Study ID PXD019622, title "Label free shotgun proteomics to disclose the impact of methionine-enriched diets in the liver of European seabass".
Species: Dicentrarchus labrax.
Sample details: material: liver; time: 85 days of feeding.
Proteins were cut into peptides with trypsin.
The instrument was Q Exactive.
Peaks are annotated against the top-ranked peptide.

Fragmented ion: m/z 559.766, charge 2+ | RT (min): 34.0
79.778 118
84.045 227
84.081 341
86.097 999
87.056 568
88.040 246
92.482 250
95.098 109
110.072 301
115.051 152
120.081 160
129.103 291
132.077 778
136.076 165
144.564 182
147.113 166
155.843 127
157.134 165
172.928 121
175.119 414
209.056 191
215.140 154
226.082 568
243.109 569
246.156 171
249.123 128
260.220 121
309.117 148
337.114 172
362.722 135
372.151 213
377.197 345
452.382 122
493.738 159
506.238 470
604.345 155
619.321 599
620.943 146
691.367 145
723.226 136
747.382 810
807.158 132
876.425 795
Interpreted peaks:
imm L/I 86.097
y7 747.382
y8 876.425
y5 619.321
b2 243.109
a1 87.056
b2-NH3 226.082
y4 506.238
y1 175.119
y3 377.197
imm E-H2O 84.045
b3 372.151
y2 246.156
y9-H2O++ 493.738
Candidate sequences:
* NQEGALEMAR (confidence 99%)
Modifications: none; Chemical formula: C44H75N15O17S; Share of listed intensity explained: 55%; Bond coverage: 7 of 9; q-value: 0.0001; Source protein: Uncharacterized protein (myg1, A0A8C4F4U6); Location: 375-384; Species: Dicentrarchus labrax; Observed mass: 1117.517 Da; Stretches of unproven order: N1-Q2, G4-A5